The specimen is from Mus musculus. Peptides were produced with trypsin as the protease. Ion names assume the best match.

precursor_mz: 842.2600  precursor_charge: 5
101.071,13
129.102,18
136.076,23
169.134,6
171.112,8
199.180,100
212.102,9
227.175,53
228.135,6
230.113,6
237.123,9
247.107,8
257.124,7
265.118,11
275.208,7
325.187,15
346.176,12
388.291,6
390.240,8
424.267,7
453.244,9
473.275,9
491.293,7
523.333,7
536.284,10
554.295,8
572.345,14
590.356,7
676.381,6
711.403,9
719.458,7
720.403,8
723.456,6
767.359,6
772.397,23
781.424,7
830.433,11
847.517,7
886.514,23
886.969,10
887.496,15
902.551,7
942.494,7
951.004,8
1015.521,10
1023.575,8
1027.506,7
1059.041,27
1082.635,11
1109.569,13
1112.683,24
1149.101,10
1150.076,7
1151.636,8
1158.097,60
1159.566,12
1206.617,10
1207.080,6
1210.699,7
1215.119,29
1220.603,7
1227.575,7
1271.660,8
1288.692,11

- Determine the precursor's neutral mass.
  4206.264 Da; that is (m/z − 1.00728) times 5.

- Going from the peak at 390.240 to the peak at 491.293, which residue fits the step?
  Taking the difference yields 101.053, in agreement with threonine (T), residue mass 101.048.

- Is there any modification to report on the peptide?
  None.

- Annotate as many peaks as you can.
  275.208	y2 +KK
388.291	y3 +L
1023.575	y8
1151.636	y9 +Q
1288.692	y10 +H
830.433	y13²⁺ +EEL
886.969	y14²⁺ +I
951.004	y15²⁺ +Q
1015.521	y16²⁺ +E
1059.041	y17²⁺ +S
1109.569	y18²⁺ +T
1158.097	y19²⁺ +P
772.397	y19³⁺
1215.119	y20²⁺ +N
1271.660	y21²⁺ +L
227.175	b2 +LI
390.240	b3 +Y
491.293	b4 +T
590.356	b5 +V
902.551	b8 +VGR
1112.683	b10 +PI
129.102	y1-H2O
942.494	y15-NH3²⁺
1149.101	y19-H2O²⁺
1206.617	y20-NH3²⁺
473.275	b4-H2O
572.345	b5-H2O
199.180	a2
212.102	internal-NP
228.135	internal-VQ
230.113	internal-QT
237.123	internal-YT-CO
247.107	internal-YT-H2O
257.124	internal-QQ
265.118	internal-YT
325.187	internal-PVQ
424.267	internal-GRPI
453.244	internal-PVQQ
554.295	internal-PVQQT
101.071	imm. Q
136.076	imm. Y

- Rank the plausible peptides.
  LIYTVVGRPIPVQQTLNPTSEQIEELHQTYLEELKK
Estimated probability: 99%